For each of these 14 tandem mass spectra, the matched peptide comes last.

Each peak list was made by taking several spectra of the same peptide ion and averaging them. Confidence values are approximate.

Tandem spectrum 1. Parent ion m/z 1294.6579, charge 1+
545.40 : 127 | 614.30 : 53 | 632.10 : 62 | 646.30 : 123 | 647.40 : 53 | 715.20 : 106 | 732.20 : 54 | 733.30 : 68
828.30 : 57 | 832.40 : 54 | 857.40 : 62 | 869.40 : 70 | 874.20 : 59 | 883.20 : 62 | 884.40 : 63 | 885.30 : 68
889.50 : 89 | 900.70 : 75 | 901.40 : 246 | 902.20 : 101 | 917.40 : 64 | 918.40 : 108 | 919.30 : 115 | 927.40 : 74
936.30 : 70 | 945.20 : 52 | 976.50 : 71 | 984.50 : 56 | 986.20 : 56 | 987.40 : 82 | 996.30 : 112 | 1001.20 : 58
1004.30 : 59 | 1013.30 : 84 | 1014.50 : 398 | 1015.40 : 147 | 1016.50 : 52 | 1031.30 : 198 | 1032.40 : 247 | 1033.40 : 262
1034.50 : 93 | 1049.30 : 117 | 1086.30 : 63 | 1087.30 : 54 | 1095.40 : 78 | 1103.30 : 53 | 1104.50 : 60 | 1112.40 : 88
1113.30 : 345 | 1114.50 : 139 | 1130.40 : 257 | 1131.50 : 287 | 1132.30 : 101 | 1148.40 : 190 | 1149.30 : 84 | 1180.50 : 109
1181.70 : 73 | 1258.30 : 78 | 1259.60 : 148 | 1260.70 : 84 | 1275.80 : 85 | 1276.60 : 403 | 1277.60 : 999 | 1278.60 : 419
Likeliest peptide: NFGSGWTWLVK (confident)
Peaks accounted for:
y5	646.30
y6	832.40
y7	889.50
y9	1033.40
y10	1180.50
b9	1049.30
b10	1148.40
b7-H2O	732.20
b9-H2O	1031.30
b10-H2O	1130.40
precursor-H2O	1276.60
precursor-NH3	1277.60
y5+i	647.40
y9+i	1034.50
b10+i	1149.30
y10+i	1181.70

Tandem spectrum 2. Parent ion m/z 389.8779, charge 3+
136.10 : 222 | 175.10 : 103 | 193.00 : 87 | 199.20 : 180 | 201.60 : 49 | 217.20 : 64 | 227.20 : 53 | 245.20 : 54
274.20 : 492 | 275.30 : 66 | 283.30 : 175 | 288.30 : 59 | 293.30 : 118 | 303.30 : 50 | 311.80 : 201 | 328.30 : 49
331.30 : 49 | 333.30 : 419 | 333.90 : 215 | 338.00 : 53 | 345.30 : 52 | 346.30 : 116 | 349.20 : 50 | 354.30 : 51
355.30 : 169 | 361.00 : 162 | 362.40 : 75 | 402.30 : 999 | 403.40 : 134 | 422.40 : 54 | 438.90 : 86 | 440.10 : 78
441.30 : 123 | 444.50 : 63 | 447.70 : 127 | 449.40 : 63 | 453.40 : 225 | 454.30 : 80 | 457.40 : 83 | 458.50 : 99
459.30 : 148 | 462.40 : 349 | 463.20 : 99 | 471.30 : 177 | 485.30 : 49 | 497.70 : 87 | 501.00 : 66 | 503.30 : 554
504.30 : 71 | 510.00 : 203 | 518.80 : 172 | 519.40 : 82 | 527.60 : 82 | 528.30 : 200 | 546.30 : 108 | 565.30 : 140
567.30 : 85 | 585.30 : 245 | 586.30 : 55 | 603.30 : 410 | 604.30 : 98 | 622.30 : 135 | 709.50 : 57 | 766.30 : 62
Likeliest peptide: MLTLSGYQVR (confident)
Peaks accounted for:
y1	175.10
y2	274.20
y3	402.30
y3²⁺	201.60
y4	565.30
y4²⁺	283.30
y5	622.30
y5²⁺	311.80
y6	709.50
y6²⁺	355.30
y8²⁺	462.40
y9²⁺	518.80
b2	245.20
b4	459.30
b5	546.30
b6	603.30
b7	766.30
b8²⁺	447.70
y8-H2O²⁺	453.40
b2-H2O	227.20
b4-H2O	441.30
b5-H2O	528.30
b6-H2O	585.30
b6-H2O²⁺	293.30
b8-H2O²⁺	438.90
a2	217.20
b3 or y6-H2O²⁺	346.30
imm. Y	136.10
y3+i	403.40
b6-H2O+i	586.30
b6+i	604.30

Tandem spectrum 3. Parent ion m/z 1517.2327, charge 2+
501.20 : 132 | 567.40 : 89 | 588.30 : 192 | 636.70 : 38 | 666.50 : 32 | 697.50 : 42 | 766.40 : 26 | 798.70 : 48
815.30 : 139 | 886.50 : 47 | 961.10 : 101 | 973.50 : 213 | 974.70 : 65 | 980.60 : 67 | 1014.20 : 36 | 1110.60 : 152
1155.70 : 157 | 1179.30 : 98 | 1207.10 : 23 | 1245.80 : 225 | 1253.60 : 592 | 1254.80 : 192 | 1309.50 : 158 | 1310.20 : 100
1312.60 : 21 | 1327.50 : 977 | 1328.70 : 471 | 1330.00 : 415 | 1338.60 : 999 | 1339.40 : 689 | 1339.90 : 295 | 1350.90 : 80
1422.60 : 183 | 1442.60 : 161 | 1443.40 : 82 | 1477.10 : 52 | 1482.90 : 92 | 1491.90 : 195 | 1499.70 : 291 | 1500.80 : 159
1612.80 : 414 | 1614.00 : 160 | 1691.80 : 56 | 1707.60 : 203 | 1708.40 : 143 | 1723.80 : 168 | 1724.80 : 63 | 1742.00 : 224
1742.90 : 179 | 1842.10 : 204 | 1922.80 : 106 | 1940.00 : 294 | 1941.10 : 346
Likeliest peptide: LEDGLPVGVVDVVEGLDGC(+57.02)HSANISPDNR (confident)
Peaks accounted for:
y4	501.20
y5	588.30
y7	815.30
y8	886.50
y9	973.50
y10	1110.60
y12	1327.50
y13	1442.60
y15	1612.80
y16	1742.00
y18	1940.00
y22²⁺	1155.70
y24²⁺	1253.60
y25²⁺	1310.20
y26²⁺	1338.60
y12-H2O	1309.50
y16-H2O	1723.80
y18-NH3	1922.80
y26-H2O²⁺	1330.00
y12+i	1328.70
y13+i	1443.40
y15+i	1614.00
y16+i	1742.90
y18+i	1941.10

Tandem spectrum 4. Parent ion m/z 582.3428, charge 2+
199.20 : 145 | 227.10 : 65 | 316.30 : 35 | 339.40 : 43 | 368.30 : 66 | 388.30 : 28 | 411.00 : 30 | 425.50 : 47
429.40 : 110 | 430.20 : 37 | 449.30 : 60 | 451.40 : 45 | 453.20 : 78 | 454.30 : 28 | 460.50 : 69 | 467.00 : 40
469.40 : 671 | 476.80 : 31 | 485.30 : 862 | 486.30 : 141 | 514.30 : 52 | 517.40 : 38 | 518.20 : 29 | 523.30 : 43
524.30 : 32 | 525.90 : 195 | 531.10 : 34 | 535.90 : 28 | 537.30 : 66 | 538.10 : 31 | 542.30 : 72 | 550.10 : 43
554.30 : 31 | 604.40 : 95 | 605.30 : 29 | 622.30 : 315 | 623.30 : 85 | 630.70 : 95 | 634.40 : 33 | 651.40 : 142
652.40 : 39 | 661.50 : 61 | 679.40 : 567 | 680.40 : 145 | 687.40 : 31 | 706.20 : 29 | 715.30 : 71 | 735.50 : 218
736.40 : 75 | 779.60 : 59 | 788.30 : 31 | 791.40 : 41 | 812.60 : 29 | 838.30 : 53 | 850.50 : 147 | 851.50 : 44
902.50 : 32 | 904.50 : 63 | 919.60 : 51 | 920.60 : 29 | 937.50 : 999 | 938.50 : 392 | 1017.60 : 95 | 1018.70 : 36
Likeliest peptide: LISDLHPQLK (confident)
Peaks accounted for:
y3	388.30
y4	485.30
y5	622.30
y6	735.50
y7	850.50
y8	937.50
y8²⁺	469.40
y9²⁺	525.90
b2	227.10
b4	429.40
b5	542.30
b6	679.40
b8	904.50
b9	1017.60
y5-H2O	604.40
y8-H2O	919.60
a2	199.20
a5	514.30
a6	651.40
b4+i	430.20
y4+i	486.30
y5+i	623.30
b6+i	680.40
y6+i	736.40
y7+i	851.50
y8+i	938.50
b9+i	1018.70

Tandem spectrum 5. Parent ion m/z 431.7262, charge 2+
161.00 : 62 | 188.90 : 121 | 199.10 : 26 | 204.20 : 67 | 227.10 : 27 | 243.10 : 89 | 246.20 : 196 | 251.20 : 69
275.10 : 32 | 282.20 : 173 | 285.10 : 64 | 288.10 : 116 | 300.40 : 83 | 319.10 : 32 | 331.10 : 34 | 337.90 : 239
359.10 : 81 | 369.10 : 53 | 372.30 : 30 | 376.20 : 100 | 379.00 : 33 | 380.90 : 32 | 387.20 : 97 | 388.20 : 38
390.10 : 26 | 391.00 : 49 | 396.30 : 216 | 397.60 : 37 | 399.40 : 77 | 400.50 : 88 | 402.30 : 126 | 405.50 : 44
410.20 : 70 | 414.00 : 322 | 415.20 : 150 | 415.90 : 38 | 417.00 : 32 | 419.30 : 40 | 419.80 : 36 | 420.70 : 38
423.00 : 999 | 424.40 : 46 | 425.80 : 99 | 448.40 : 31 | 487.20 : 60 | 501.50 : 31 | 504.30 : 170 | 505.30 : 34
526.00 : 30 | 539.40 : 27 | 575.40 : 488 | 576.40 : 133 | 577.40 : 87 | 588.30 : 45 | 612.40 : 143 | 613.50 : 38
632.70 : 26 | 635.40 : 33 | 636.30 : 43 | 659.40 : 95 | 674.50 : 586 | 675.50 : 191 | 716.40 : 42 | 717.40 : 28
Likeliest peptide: GMVAQTAGK (confident)
Peaks accounted for:
y2	204.20
y3	275.10
y4	376.20
y5	504.30
y6	575.40
y7	674.50
y7²⁺	337.90
b3	288.10
b4	359.10
b6	588.30
b7	659.40
b8	716.40
a2	161.00
b2 or y4²⁺	188.90
precursor-H2O²⁺	423.00
y5+i	505.30
y6+i	576.40
y7+i	675.50

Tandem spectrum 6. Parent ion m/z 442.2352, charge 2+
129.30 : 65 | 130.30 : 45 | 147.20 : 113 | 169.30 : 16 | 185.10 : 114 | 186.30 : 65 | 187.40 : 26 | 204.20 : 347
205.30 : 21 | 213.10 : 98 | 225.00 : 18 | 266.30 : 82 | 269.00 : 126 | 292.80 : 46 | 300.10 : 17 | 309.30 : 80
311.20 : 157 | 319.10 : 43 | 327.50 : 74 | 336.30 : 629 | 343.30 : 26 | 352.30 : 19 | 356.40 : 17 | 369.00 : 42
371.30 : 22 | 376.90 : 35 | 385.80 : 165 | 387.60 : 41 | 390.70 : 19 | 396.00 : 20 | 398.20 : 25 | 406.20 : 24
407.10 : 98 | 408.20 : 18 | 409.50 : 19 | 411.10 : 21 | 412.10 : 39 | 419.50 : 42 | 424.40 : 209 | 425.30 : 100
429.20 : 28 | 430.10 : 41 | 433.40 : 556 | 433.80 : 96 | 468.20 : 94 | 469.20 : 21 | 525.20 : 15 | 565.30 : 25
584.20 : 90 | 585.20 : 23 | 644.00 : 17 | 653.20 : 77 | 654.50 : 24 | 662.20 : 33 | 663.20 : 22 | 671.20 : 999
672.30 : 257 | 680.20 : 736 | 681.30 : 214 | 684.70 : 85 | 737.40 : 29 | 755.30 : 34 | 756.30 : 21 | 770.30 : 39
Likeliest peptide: LVSHQDGK (confident)
Peaks accounted for:
y1	147.20
y2	204.20
y3	319.10
y5	584.20
y6	671.20
y6²⁺	336.30
y7	770.30
y7²⁺	385.80
b2	213.10
b5	565.30
b6	680.20
b7	737.40
y4-H2O	429.20
y4-NH3	430.10
y6-H2O	653.20
b6-H2O	662.20
a2	185.10
precursor-H2O²⁺	433.40
y5+i	585.20
y6+i	672.30
b6+i	681.30

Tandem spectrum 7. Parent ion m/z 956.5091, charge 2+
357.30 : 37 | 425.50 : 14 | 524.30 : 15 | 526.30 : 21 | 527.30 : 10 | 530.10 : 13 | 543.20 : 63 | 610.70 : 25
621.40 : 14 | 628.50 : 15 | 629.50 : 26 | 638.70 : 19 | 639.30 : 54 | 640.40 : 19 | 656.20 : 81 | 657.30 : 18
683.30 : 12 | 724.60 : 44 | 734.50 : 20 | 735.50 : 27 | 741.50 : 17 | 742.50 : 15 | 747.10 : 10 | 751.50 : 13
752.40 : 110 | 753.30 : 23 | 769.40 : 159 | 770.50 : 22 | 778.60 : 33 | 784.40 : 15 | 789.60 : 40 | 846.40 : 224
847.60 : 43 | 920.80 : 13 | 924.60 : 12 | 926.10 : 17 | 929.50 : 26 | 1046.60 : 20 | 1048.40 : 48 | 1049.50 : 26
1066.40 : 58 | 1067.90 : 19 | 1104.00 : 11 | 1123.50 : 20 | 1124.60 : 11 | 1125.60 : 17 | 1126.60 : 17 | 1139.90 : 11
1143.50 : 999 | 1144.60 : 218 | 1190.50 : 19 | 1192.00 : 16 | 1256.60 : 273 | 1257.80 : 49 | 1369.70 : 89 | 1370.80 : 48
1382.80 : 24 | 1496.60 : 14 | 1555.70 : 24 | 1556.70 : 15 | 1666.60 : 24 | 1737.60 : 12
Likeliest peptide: NELWILPTVGC(+57.02)VNGIAR (confident)
Peaks accounted for:
y6	629.50
y8	846.40
y10	1046.60
y11	1143.50
y12	1256.60
y13	1369.70
y14	1555.70
y14²⁺	778.60
b3	357.30
b4	543.20
b5	656.20
b6	769.40
b9	1066.40
b10	1123.50
b12	1382.80
b15	1666.60
b4-NH3	526.30
b5-NH3	639.30
b6-NH3	752.40
b9-H2O	1048.40
b5-NH3+i	640.40
b5+i	657.30
b6-NH3+i	753.30
b6+i	770.50
y8+i	847.60
b10+i	1124.60
y11+i	1144.60
y13+i	1370.80
y14+i	1556.70

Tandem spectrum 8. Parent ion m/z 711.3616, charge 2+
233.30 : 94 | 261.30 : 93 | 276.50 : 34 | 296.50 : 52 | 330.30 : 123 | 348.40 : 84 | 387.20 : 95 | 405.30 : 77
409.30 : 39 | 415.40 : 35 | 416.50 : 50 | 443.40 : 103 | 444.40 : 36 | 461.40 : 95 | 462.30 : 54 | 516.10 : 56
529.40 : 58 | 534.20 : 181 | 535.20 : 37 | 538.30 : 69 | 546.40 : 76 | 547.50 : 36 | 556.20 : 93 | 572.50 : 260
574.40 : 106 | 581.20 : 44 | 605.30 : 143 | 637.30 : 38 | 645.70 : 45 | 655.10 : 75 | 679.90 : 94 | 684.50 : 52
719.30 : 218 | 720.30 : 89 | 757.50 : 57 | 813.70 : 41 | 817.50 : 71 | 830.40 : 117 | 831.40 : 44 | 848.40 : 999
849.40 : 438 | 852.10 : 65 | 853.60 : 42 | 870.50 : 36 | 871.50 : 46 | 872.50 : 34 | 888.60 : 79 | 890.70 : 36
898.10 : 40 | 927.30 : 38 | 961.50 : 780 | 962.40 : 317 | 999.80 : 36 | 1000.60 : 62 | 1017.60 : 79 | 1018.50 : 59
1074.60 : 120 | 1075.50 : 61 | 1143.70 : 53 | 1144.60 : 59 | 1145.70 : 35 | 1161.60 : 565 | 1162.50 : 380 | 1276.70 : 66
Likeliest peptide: IFSLLENAEEEK (confident)
Peaks accounted for:
y3	405.30
y4	534.20
y5	605.30
y6	719.30
y7	848.40
y8	961.50
y9	1074.60
y10	1161.60
b2	261.30
b3	348.40
b4	461.40
b5	574.40
b7	817.50
b8	888.60
b9	1017.60
y3-H2O	387.20
y7-H2O	830.40
y10-H2O	1143.70
y10-NH3	1144.60
y10-H2O²⁺	572.50
b3-H2O	330.30
b4-H2O	443.40
b8-H2O	870.50
b8-NH3	871.50
b9-NH3	1000.60
a2	233.30
a5	546.40
b4-H2O+i	444.40
y4+i	535.20
y6+i	720.30
y7+i	849.40
y8+i	962.40
b9+i	1018.50
y9+i	1075.50
y10-NH3+i	1145.70
y10+i	1162.50

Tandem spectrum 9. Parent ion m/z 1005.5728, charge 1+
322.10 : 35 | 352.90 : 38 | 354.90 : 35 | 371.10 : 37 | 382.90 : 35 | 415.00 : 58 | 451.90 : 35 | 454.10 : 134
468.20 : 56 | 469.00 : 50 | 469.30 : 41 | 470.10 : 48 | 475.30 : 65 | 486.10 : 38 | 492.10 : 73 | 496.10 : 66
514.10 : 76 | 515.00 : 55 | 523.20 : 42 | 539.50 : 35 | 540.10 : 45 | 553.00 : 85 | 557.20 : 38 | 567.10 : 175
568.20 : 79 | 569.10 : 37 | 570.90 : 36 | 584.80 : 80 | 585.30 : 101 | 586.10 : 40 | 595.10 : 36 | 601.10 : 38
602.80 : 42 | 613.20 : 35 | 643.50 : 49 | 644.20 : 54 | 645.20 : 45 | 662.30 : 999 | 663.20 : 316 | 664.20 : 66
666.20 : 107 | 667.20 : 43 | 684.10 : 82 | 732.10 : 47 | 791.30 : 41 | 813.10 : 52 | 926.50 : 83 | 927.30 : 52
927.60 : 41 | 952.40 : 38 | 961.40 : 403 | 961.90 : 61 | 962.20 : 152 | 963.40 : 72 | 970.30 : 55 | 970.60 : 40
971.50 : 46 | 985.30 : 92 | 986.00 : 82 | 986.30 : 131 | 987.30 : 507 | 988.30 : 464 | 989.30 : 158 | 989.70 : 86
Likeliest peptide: LTEAVAVFR (confident)
Peaks accounted for:
y6	662.30
b6	585.30
b7	684.10
b6-H2O	567.10
b7-H2O	666.20
precursor-H2O	987.30
b6-H2O+i	568.20
y6+i	663.20
b7-H2O+i	667.20

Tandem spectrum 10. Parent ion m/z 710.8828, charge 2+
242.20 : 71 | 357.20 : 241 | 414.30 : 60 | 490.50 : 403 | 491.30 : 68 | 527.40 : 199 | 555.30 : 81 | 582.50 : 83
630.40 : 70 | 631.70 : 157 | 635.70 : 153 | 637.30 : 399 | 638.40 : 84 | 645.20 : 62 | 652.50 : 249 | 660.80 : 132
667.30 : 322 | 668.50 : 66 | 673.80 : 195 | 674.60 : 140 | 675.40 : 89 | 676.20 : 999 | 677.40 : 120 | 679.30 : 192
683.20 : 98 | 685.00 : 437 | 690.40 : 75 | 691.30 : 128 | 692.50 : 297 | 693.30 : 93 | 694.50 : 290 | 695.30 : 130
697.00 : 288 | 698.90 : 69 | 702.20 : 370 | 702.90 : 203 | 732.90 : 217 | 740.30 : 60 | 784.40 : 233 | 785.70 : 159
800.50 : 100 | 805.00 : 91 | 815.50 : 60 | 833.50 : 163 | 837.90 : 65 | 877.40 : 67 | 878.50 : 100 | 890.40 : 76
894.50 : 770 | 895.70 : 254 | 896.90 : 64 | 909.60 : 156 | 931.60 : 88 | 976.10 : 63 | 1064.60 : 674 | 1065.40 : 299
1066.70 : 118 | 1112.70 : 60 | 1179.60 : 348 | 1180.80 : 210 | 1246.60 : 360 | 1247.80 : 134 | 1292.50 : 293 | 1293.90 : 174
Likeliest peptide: KLDGLWAFSLDR (confident)
Peaks accounted for:
y5	637.30
y7	894.50
y9	1064.60
y10	1179.60
b2	242.20
b3	357.20
b4	414.30
b5	527.40
b7	784.40
b8	931.60
b11	1246.60
y6-H2O	690.40
y6-NH3	691.30
y7-NH3	877.40
precursor-H2O²⁺	702.20
y5+i	638.40
y9+i	1065.40

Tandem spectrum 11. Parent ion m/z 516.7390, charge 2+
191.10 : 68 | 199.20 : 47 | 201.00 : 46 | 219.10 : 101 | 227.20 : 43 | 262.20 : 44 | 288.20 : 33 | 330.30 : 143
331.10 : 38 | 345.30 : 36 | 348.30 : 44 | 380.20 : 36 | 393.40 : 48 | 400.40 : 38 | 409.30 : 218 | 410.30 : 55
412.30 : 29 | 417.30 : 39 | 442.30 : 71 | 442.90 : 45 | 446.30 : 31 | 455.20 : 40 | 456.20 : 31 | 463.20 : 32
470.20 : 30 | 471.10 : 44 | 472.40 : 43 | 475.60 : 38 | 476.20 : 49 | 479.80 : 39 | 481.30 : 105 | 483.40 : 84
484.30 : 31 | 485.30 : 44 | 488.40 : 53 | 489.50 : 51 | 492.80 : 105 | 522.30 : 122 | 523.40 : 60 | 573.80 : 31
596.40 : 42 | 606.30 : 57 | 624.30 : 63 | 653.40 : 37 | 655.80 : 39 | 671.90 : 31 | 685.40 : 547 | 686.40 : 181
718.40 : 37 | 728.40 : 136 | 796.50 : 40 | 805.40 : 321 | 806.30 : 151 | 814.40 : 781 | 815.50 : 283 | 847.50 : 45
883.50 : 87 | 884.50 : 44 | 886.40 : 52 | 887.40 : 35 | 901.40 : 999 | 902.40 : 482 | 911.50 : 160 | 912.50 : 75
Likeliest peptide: MSEYLFDK (confident)
Peaks accounted for:
y2	262.20
y3	409.30
y4	522.30
y5	685.40
y6	814.40
y7	901.40
b2	219.10
b5	624.30
b7	886.40
y6-H2O	796.50
y7-H2O	883.50
b2-H2O	201.00
b5-H2O	606.30
a2	191.10
y3+i	410.30
y5+i	686.40
y6+i	815.50
b7+i	887.40
y7+i	902.40

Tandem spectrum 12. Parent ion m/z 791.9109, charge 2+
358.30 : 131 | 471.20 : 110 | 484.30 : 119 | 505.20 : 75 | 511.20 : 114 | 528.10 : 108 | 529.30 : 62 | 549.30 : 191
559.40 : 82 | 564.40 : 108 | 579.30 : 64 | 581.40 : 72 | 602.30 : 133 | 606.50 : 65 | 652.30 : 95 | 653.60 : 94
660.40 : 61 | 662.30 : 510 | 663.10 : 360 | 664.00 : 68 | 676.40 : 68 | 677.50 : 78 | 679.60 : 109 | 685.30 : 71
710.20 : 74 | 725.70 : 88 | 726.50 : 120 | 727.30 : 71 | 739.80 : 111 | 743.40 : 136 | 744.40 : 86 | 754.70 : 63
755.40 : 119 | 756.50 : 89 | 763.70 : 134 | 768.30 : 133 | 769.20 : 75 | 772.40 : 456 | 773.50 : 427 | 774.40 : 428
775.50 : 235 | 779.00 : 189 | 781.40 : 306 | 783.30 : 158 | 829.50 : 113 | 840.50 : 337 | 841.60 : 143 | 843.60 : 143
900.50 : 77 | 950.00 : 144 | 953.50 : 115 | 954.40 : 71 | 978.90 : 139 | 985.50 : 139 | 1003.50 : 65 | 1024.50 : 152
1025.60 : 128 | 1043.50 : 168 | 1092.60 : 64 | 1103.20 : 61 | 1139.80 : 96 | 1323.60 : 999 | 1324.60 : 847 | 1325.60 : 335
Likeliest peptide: MKPSDAISTFGSTLK (confident)
Peaks accounted for:
y5	505.20
y6	652.30
y8	840.50
y9	953.50
y10	1024.50
y14²⁺	726.50
b7	743.40
a6	602.30
y13²⁺ or b13²⁺	662.30
y13 or b13	1323.60
b7+i	744.40
y8+i	841.60
y9+i	954.40

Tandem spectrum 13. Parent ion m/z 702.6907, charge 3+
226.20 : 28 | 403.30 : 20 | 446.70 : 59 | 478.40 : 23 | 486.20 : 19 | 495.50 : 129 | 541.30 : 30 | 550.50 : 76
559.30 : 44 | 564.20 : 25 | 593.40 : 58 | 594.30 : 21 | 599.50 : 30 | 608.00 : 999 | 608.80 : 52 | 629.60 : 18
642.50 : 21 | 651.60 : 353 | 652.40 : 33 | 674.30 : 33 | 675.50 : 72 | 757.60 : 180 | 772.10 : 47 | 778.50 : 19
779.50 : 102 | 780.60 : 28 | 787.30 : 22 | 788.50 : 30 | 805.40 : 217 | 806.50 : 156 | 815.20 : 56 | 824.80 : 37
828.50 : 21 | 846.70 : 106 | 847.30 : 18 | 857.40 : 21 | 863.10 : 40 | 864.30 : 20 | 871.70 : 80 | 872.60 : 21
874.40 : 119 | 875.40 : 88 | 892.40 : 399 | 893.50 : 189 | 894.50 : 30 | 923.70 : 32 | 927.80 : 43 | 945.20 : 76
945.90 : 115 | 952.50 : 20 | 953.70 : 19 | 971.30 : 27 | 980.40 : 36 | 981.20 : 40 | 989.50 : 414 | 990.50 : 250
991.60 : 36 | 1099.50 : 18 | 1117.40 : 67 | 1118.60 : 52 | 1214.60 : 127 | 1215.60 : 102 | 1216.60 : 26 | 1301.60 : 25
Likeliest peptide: M(+15.99)SELSQLSPQPLWDIFAK (confident)
Peaks accounted for:
y4	478.40
y5	593.40
y6	779.50
y11	1301.60
y11²⁺	651.60
y13²⁺	772.10
b5	564.20
b7	805.40
b13²⁺	757.60
b16²⁺	945.20
b6-H2O	674.30
b7-H2O	787.30
b8-H2O	874.40
b9²⁺ or y8²⁺	495.50
y10²⁺ or b11²⁺	608.00
b8 or y7	892.40
y8 or b9	989.50
y10 or b11	1214.60
y5+i	594.30
y6+i	780.60

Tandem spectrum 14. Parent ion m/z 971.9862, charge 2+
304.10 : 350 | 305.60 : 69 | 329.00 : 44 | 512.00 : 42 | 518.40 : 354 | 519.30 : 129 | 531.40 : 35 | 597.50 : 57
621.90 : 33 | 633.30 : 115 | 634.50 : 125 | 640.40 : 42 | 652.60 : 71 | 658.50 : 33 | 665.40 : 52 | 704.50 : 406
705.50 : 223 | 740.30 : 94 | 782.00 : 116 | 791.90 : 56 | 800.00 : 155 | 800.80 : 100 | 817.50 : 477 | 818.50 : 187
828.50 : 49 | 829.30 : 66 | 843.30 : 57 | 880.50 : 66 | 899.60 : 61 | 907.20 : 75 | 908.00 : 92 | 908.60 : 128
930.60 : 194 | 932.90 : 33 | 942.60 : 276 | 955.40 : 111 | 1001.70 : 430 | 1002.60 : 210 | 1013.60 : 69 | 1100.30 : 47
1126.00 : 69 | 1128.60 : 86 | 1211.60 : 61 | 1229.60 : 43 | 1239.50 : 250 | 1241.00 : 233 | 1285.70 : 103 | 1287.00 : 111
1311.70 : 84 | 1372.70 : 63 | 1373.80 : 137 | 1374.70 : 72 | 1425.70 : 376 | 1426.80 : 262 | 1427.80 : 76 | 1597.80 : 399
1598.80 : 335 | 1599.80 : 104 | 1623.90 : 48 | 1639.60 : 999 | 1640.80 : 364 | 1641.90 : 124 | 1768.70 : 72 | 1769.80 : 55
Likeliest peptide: KGC(+57.02)PQSGQVAIIADVDER (confident)
Peaks accounted for:
y2	304.10
y4	518.40
y5	633.30
y6	704.50
y7	817.50
y8	930.60
y9	1001.70
y12	1285.70
y13	1372.70
y15	1597.80
y17²⁺	908.00
b6	658.50
b8	843.30
b9	942.60
b10	1013.60
b12	1239.50
b14	1425.70
b16	1639.60
b17	1768.70
y12-H2O²⁺	634.50
b6-H2O	640.40
y4+i	519.30
y6+i	705.50
y7+i	818.50
y9+i	1002.60
b14+i	1426.80
y15+i	1598.80
b17+i	1769.80

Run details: The sample is from Escherichia coli. Ions fragmented via CID. Fragment m/z values are accurate only to about 0.5.